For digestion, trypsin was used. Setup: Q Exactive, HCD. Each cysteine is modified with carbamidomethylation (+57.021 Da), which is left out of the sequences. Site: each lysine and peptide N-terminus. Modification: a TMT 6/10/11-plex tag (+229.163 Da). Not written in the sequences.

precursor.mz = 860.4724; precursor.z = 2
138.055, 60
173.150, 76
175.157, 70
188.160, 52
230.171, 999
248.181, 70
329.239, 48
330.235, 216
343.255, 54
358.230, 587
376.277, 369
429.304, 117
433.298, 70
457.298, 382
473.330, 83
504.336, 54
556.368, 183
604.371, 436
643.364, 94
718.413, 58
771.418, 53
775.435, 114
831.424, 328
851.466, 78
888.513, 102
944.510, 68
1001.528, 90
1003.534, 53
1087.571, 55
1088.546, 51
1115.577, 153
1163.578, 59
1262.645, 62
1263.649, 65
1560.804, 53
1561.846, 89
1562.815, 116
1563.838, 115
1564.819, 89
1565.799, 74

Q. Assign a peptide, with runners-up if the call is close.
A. QVADQMWQAGK
Match confidence: 0.95

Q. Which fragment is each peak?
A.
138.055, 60 ?
173.150, 76 ?
175.157, 70 ?
188.160, 52 ?
230.171, 999 intact tag
248.181, 70 ?
329.239, 48 ?
330.235, 216 a1
343.255, 54 ?
358.230, 587 b1
376.277, 369 y1
429.304, 117 a2
433.298, 70 y2
457.298, 382 b2
473.330, 83 ?
504.336, 54 y3
556.368, 183 ?
604.371, 436 ?
643.364, 94 b4
718.413, 58 ?
771.418, 53 b5
775.435, 114 ?
831.424, 328 ?
851.466, 78 precursor-18(2+)
888.513, 102 ?
944.510, 68 ?
1001.528, 90 ?
1003.534, 53 ?
1087.571, 55 ?
1088.546, 51 b7
1115.577, 153 ?
1163.578, 59 ?
1262.645, 62 ?
1263.649, 65 y9
1560.804, 53 ?
1561.846, 89 ?
1562.815, 116 ?
1563.838, 115 ?
1564.819, 89 ?
1565.799, 74 ?
Another precursor seems to contribute: QVVCDLGNPMK [z=2] - b3 556.368, y3 604.371, y4 718.413, y5 775.435, b5 831.424, b6 944.510, b7 1001.528, b8 1115.577, y8 1163.578, y9 1262.645